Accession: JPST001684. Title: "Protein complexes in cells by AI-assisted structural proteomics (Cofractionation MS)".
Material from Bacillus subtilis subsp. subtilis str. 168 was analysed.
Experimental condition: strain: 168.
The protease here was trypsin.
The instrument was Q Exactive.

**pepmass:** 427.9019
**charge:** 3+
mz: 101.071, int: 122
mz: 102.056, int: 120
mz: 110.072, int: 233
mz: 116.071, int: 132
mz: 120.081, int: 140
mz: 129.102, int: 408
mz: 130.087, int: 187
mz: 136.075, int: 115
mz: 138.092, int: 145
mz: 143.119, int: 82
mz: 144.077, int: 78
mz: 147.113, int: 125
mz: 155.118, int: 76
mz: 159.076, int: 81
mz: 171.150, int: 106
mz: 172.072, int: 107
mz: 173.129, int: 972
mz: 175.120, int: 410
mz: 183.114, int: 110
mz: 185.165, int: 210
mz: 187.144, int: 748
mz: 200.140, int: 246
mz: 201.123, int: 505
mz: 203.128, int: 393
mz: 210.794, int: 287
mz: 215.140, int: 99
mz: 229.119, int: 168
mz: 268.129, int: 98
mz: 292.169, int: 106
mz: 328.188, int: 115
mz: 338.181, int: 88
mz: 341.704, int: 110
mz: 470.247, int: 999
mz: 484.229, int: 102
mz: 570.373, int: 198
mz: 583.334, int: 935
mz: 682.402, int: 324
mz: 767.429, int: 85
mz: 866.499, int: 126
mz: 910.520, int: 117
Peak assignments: [(175.120, "y1+"), (470.247, "y4+"), (583.334, "y5+"), (292.169, "y5++"), (682.402, "y6+"), (341.704, "y6++"), (910.520, "y8+"), (172.072, "b2+"), (144.077, "a2+"), (328.188, "int VDI"), (110.072, "Imm-H")]
Rank 1: NGTVDIVIGTHR
Confidence: 0.99
Molecular formula: C54H92N18O18 | Error: +0.1 ppm | Intensity explained: 36% | Bond coverage: 6 of 11 | Source protein: Transcription-repair-coupling factor (mfd, P37474) | Species: Bacillus subtilis | Order not fixed by the main ion series: N1-G2, T3-V4, D5-I6, G9-H11